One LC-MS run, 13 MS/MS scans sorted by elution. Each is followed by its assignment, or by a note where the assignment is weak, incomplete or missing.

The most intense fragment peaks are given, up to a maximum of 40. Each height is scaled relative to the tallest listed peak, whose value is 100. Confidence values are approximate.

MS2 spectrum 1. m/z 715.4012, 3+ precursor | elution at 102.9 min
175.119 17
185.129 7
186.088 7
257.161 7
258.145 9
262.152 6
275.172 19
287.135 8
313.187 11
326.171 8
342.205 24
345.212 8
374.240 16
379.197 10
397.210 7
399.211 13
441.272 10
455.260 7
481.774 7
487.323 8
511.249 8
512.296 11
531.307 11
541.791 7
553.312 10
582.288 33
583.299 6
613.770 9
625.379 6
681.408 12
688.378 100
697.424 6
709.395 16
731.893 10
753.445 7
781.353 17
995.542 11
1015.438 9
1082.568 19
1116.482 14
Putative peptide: KLRPGEPPSVSGGQQLLHSR with an M+1 precursor
Confidence: 99%
Other candidates: none found
Modified residues: none
Neutral mass: 2143.182 Da (M+1 peak)
Identified fragments: 175.119 [y1]; 262.152 [y2]; 399.211 [y3]; 481.774 [b9(2+)]; 512.296 [y4]; 531.307 [b10(2+)]; 541.791 [y10(2+)]; 625.379 [y5]; 681.408 [b6]; 709.395 [p-NH3(3+)]; 731.893 [y14(2+)]; 753.445 [y6]; 995.542 [y9]; 1082.568 [y10]

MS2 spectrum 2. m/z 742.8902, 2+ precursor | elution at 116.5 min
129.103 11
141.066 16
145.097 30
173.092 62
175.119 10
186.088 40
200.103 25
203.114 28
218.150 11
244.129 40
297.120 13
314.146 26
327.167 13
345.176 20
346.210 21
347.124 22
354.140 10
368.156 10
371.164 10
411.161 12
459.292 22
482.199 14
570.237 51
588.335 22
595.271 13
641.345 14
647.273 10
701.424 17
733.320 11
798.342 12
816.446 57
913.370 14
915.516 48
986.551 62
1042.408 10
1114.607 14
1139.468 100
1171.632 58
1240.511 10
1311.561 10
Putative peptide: GGAQGQAVDIEIQAK
Confidence: 99%
Other candidates: none found
Modified residues: none
Precursor error: +1.9 ppm
Neutral mass: 1483.766 Da
Identified fragments: 129.103 [y1-H2O]; 186.088 [b3]; 200.103 [internal AQ]; 218.150 [y2]; 297.120 [b4-NH3]; 314.146 [b4]; 346.210 [y3]; 354.140 [b5-NH3]; 371.164 [b5]; 459.292 [y4]; 482.199 [b6-NH3]; 588.335 [y5]; 641.345 [y12-H2O(2+)]; 701.424 [y6]; 816.446 [y7]; 915.516 [y8]; 986.551 [y9]; 1114.607 [y10]; 1171.632 [y11]

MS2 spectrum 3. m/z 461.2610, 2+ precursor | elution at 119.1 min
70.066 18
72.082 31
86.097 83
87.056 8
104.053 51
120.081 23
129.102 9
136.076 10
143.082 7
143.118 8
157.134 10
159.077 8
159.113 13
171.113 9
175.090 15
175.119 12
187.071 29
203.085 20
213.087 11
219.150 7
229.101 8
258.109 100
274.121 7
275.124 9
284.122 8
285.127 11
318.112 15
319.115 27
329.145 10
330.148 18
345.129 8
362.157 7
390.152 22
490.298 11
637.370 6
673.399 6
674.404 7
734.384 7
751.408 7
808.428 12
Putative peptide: LGNFTTIR
Confidence: 90%
Other candidates: none found
Modified residues: none
Precursor error: -0.6 ppm
Neutral mass: 920.507 Da
Identified fragments: 86.097 [imm. L/I]; 87.056 [imm. N]; 120.081 [imm. F]; 143.118 [a2]; 171.113 [b2]; 175.119 [y1]; 490.298 [y4]; 637.370 [y5]; 734.384 [y6-NH3]; 751.408 [y6]; 808.428 [y7]

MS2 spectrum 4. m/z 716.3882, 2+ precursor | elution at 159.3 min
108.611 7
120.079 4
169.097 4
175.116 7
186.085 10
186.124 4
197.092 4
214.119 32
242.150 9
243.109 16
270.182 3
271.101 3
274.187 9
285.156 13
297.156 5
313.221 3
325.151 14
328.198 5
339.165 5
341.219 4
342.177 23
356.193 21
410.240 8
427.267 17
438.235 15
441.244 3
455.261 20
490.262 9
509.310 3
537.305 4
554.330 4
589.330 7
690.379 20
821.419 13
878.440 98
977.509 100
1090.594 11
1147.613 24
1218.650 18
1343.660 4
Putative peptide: VNAGIVGMTVSEVR
Confidence: 98%
Other candidates: none found
Modified residues: none
Precursor error: +4.7 ppm
Neutral mass: 1430.762 Da
Identified fragments: 175.116 [y1]; 186.124 [a2]; 197.092 [b2-NH3]; 214.119 [b2]; 242.150 [internal AGI]; 243.109 [internal NAG]; 270.182 [internal GIV]; 274.187 [y2]; 285.156 [b3]; 325.151 [b4-NH3]; 341.219 [internal AGIV]; 342.177 [b4]; 356.193 [internal NAGI]; 427.267 [a5]; 438.235 [b5-NH3]; 455.261 [b5]; 490.262 [y4]; 537.305 [b6-NH3]; 554.330 [b6]; 589.330 [y5]; 690.379 [y6]; 821.419 [y7]; 878.440 [y8]; 977.509 [y9]; 1090.594 [y10]; 1147.613 [y11]; 1218.650 [y12]

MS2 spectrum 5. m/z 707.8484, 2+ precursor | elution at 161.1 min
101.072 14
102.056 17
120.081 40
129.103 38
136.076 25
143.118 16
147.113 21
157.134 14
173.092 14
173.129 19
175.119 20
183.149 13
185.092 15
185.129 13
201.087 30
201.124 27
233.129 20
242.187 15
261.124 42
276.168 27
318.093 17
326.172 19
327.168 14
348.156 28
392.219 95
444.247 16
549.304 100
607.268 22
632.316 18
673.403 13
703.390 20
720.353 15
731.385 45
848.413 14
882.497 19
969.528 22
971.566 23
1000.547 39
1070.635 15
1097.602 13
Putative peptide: SDDPPTIEQWVK
Confidence: 65%
Other candidates: none found
Neutral mass: 1413.682 Da
Identified fragments: 101.072 [imm. Q]; 102.056 [imm. E]; 129.103 [y1-H2O]; 147.113 [y1]; 318.093 [b3]; 549.304 [y9(2+)]; 1000.547 [y8]; 1097.602 [y9]

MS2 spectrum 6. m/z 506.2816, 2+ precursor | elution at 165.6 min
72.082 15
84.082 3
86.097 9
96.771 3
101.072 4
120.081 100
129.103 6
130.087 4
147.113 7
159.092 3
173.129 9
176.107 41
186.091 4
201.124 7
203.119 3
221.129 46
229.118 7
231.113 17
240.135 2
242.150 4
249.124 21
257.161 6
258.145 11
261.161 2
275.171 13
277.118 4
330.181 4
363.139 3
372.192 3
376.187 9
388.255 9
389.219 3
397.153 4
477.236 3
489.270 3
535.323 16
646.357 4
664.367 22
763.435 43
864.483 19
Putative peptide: FTVEFLQK
Confidence: 99%
Other candidates: none found
Modified residues: none
Precursor error: +4.9 ppm
Neutral mass: 1010.549 Da
Identified fragments: 72.082 [imm. V]; 84.082 [imm. K-NH3]; 86.097 [imm. L/I]; 101.072 [imm. Q]; 120.081 [imm. F]; 129.103 [y1-H2O]; 130.087 [y1-NH3]; 147.113 [y1]; 173.129 [internal TV-CO]; 201.124 [internal TV]; 221.129 [a2]; 229.118 [internal VE]; 231.113 [b2-H2O]; 242.150 [internal LQ]; 249.124 [b2]; 257.161 [y2-H2O]; 258.145 [y2-NH3]; 261.161 [internal FL]; 275.171 [y2]; 277.118 [internal EF]; 330.181 [b3-H2O]; 376.187 [internal VEF]; 388.255 [y3]; 389.219 [internal FLQ]; 477.236 [b4]; 489.270 [internal VEFL]; 535.323 [y4]; 646.357 [y5-H2O]; 664.367 [y5]; 763.435 [y6]; 864.483 [y7]

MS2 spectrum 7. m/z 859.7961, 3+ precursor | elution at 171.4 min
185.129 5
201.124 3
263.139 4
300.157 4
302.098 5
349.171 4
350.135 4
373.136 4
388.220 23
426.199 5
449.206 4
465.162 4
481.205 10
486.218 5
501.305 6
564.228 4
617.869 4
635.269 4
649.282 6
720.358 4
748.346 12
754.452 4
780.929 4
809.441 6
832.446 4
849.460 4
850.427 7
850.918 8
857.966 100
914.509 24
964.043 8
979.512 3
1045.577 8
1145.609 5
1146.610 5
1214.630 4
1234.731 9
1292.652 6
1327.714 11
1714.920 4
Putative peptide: ALDGEYVLPGPGGDPIRNPGVLPSGK with an M+2 precursor
Confidence: 90%
Other candidates: none found
Modified residues: none
Neutral mass: 2576.366 Da (M+2 peak)
Identified fragments: 185.129 [b2]; 263.139 [internal YV]; 300.157 [b3]; 302.098 [internal DGE]; 350.135 [internal GEY]; 388.220 [y4]; 449.206 [internal GEYV]; 465.162 [internal DGEY]; 481.205 [internal PGPGGD]; 486.218 [b5]; 501.305 [y5]; 617.869 [y12(2+)]; 649.282 [b6]; 720.358 [a7]; 748.346 [b7]; 754.452 [y8]; 780.929 [y16(2+)]; 809.441 [y17(2+)]; 849.460 [y18-NH3(2+)]; 857.966 [y18(2+)]; 914.509 [y19(2+)]; 964.043 [y20(2+)]; 1045.577 [y21(2+)]; 1234.731 [y12]; 1714.920 [y18]

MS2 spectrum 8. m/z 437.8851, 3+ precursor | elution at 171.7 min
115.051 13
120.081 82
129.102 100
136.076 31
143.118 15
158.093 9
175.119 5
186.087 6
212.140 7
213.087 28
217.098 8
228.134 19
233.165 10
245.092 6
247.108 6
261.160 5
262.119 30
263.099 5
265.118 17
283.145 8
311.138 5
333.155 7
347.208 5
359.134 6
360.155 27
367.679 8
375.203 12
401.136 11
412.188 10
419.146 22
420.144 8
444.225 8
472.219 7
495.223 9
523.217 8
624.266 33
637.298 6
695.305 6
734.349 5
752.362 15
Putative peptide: GGLFNAPDVYMK
Confidence: 40%
Other candidates: none found
Neutral mass: 1310.633 Da
Identified fragments: 115.051 [b2]; 120.081 [imm. F]; 129.102 [y1-H2O]; 136.076 [imm. Y]; 228.134 [b3]; 333.155 [internal FNA]; 347.208 [a4]; 367.679 [y6-H2O(2+)]; 375.203 [b4]; 472.219 [b5-NH3]; 637.298 [y5-H2O]; 734.349 [y6-H2O]; 752.362 [y6]

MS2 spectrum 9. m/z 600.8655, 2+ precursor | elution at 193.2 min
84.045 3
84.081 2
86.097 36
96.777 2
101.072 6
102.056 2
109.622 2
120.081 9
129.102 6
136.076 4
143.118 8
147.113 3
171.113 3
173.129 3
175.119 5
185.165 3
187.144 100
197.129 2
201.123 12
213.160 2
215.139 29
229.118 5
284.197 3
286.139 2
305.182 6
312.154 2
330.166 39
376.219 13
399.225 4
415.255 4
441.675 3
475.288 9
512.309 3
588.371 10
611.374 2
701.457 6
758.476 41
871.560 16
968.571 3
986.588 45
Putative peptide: TLDIGLLVAGTK
Confidence: 99%
Other candidates: none found
Modified residues: none
Precursor error: +3.3 ppm
Neutral mass: 1199.716 Da
Identified fragments: 84.081 [imm. K-NH3]; 86.097 [imm. L/I]; 129.102 [y1-H2O]; 143.118 [internal IG-CO]; 147.113 [y1]; 171.113 [internal IG]; 185.165 [internal LV-CO]; 187.144 [a2]; 197.129 [b2-H2O]; 201.123 [internal LD-CO]; 213.160 [internal LV]; 215.139 [b2]; 229.118 [internal LD]; 284.197 [internal IGL]; 286.139 [internal DIG]; 305.182 [y3]; 312.154 [b3-H2O]; 330.166 [b3]; 376.219 [y4]; 399.225 [internal LDIG]; 475.288 [y5]; 588.371 [y6]; 701.457 [y7]; 758.476 [y8]; 871.560 [y9]; 968.571 [y10-H2O]; 986.588 [y10]

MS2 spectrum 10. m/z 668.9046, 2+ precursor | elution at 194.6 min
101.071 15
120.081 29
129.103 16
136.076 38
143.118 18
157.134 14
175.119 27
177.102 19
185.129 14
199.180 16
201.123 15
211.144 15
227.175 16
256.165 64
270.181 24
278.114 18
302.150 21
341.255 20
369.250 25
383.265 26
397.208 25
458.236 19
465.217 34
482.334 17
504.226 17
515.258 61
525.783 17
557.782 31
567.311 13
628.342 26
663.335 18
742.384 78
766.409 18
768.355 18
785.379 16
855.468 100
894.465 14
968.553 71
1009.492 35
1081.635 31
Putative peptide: VGVLLLNLGGPER
Confidence: 85%
Other candidates: VGIVLLNLGGPER, probability 10%
Modified residues: none
Precursor error: +5.4 ppm
Neutral mass: 1335.795 Da
Identified fragments for the leading candidate: 129.103 [a2]; 175.119 [y1]; 199.180 [internal LL-CO]; 227.175 [internal LL]; 256.165 [b3]; 270.181 [internal GVL]; 341.255 [a4]; 369.250 [b4]; 383.265 [internal GVLL]; 458.236 [y4]; 482.334 [b5]; 515.258 [y5]; 628.342 [y6]; 742.384 [y7]; 855.468 [y8]; 968.553 [y9]; 1081.635 [y10]

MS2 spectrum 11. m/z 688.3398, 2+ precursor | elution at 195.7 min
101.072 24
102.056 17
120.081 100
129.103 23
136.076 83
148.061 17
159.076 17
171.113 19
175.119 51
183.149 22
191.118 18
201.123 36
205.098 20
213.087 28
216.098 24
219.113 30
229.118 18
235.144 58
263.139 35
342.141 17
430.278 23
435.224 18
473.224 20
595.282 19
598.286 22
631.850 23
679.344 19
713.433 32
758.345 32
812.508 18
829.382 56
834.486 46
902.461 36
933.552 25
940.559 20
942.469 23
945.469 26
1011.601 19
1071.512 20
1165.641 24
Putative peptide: FGVEIAYSFEGR with an M+1 precursor
Confidence: 99%
Other candidates: none found
Modified residues: none
Neutral mass: 1374.665 Da (M+1 peak)
Identified fragments: 102.056 [imm. E]; 120.081 [imm. F]; 136.076 [imm. Y]; 175.119 [y1]; 205.098 [b2]; 435.224 [internal IAYS]; 595.282 [y5]; 758.345 [y6]; 829.382 [y7]; 942.469 [y8]; 1071.512 [y9]

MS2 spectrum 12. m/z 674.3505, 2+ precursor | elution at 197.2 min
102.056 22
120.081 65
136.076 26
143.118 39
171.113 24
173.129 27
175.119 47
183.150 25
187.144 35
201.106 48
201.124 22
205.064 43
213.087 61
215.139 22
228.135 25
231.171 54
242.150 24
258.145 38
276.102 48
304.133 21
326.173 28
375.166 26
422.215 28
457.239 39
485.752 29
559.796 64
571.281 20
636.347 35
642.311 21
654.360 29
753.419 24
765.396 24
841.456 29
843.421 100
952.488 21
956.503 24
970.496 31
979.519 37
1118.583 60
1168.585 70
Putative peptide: SGLQNAASIAGM[Oxidation]VL
Confidence: 90%
Other candidates: none found
Modified residues: oxidation on M12
Precursor error: +0.0 ppm
Neutral mass: 1346.686 Da
Identified fragments: 231.171 [y2]; 258.145 [b3]; 571.281 [b6]; 952.488 [b11-H2O]; 970.496 [b11]

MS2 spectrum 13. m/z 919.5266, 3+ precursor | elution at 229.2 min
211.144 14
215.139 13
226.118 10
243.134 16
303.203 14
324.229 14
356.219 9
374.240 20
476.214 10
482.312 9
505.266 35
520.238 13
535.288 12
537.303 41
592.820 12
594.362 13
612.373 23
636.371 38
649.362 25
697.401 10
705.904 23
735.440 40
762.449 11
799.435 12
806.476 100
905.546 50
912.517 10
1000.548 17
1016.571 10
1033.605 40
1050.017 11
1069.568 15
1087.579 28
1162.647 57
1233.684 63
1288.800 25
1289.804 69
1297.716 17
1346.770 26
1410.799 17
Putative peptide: ELLKQP[Oxidation]QFSPLILAEQVAVVYAGVK
Confidence: 65%
Other candidates: none found
Neutral mass: 2755.558 Da
Identified fragments: 211.144 [internal PL]; 215.139 [a2]; 243.134 [b2]; 303.203 [y3]; 324.229 [internal PLI]; 356.219 [b3]; 374.240 [y4]; 476.214 [internal P[Oxidation]QFS]; 535.288 [b9-H2O(2+)]; 537.303 [y5]; 592.820 [b10(2+)]; 594.362 [b5-H2O]; 612.373 [b5]; 636.371 [y6]; 649.362 [b11(2+)]; 705.904 [b12(2+)]; 735.440 [y7]; 762.449 [b13(2+)]; 806.476 [y8]; 905.546 [y9]; 1000.548 [b8]; 1016.571 [y19(2+)]; 1033.605 [y10]; 1069.568 [b9-H2O]; 1087.579 [b9]; 1162.647 [y11]; 1233.684 [y12]; 1297.716 [b11]; 1346.770 [y13]; 1410.799 [b12]

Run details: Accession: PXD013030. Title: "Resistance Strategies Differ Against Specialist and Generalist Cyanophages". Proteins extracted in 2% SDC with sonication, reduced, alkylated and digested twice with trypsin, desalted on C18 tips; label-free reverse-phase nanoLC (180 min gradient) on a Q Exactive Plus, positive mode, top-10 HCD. Conditions of this sample: organism: Synechococcus; treatment: cyanophage infection. Proteolysis: trypsin. Fragmentation = HCD.